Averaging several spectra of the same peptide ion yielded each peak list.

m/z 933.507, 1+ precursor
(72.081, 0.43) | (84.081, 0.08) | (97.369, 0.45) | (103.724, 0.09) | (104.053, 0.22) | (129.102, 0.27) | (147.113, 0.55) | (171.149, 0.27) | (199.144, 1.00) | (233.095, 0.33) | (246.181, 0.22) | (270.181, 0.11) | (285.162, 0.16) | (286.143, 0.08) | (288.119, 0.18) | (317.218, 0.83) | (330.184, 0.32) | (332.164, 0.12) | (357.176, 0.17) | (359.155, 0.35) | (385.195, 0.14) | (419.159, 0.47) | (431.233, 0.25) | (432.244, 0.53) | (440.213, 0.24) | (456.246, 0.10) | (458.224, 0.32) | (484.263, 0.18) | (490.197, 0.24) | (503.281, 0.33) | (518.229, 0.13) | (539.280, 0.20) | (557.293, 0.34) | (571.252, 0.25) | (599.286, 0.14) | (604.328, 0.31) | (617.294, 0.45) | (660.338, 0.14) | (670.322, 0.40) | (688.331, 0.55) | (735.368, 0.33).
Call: VVMTADAVK, probability 99%
Elemental formula: C40H72N10O13S; Monoisotopic mass: 932.5001 Da; Explained intensity: 77%; Species: Escherichia coli
Marked peaks: 147.113 (y1), 246.181 (y2), 317.218 (y3), 432.244 (y4), 503.281 (y5), 604.328 (y6), 735.368 (y7), 199.144 (b2), 330.184 (b3), 431.233 (b4), 617.294 (b6), 688.331 (b7), 129.102 (y1-18), 484.263 (b5-18), 599.286 (b6-18), 670.322 (b7-18), 171.149 (a2), 660.338 (a7), 233.095 (internal MT), 286.143 (internal DAV), 288.119 (internal TAD), 332.164 (internal VMT), 357.176 (internal ADAV), 359.155 (internal TADA), 419.159 (internal MTAD), 72.081 (immonium V), 84.081 (immonium K-17), 104.053 (immonium M)

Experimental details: Species: Escherichia coli. The fragmentation method was HCD.